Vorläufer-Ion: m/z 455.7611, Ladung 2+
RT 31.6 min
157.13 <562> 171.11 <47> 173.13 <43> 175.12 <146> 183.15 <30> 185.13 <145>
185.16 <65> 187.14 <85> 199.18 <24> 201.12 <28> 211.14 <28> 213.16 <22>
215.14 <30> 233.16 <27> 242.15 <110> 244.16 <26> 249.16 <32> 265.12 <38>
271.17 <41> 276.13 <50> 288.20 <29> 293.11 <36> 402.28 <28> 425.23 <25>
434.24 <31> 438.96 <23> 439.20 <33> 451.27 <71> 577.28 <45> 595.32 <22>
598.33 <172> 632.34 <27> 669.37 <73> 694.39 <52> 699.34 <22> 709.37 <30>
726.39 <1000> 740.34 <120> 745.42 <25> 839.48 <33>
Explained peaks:
mz,ion
157.13,a2
171.11,int LG
175.12,y1
185.13,b2
242.15,b3
271.17,y2-NH3
276.13,int GAF
288.20,y2
434.24,y3-NH3
439.20,int GAFY
451.27,y3
598.33,y4
669.37,y5
709.37,y6-NH3
726.39,y6
839.48,y7
Possible peptides: {"ALGAFYLR": "99%"}
Monoisotopic mass: 909.5072 Da; Intensity explained: 74%; Cleavages seen: 7 of 7; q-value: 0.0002; Measured neutral mass: 909.508 Da; Order not shown by the fragments: none

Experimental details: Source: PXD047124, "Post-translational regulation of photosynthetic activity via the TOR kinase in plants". This sample is of Nicotiana benthamiana origin. Protease used: trypsin. Fragmentation by HCD; spectra measured on Q Exactive.